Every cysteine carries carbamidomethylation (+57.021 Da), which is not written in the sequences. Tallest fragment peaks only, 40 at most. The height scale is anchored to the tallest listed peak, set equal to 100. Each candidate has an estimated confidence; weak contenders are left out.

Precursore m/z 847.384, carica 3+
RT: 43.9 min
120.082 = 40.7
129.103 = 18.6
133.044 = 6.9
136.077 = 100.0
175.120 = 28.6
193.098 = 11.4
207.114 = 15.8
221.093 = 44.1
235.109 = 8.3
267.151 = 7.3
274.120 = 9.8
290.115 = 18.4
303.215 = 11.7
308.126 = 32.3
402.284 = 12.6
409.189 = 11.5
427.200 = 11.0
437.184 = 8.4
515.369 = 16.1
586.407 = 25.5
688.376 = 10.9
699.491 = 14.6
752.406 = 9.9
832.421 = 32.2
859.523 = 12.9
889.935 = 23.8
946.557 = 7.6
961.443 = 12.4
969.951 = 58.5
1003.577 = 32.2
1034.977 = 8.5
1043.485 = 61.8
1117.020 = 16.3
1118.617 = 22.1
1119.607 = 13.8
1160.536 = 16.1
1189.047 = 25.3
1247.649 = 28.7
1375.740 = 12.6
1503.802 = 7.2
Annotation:
- 175.12: y1 +R
- 303.22: y2 +K
- 402.28: y3 +V
- 515.37: y4 +L
- 586.41: y5 +A
- 699.49: y6 +L
- 859.52: y7 +C
- 946.56: y8 +S
- 1003.58: y9 +G
- 1247.65: y11 +ED
- 1375.74: y12 +K
- 688.38: y12 2+
- 1503.80: y14 +GA
- 752.41: y14 2+
- 832.42: y15 2+ +C
- 889.94: y16 2+ +D
- 969.95: y17 2+ +C
- 1043.49: y18 2+ +F
- 1117.02: y19 2+ +F
- 1160.54: y20 2+ +S
- 1189.05: y21 2+ +G
- 221.09: b2 +YG
- 308.13: b3 +S
- 961.44: y17-NH3 2+
- 1034.98: y18-NH3 2+
- 290.12: b3-H2O
- 437.18: b4-H2O
- 193.10: a2
- 207.11: internal SF-CO
- 235.11: internal SF
- 120.08: immonium F
- 133.04: immonium C(cam)
- 136.08: immonium Y
Top hit: YGSFFCDCGAKEDGSCLALVKR
ID confidence: 99%
Monoisotopic mass: 2539.1294 Da; Intensity explained: 89%; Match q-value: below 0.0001

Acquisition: Proteins were digested with trypsin. Setup: Orbitrap Exploris 480, HCD.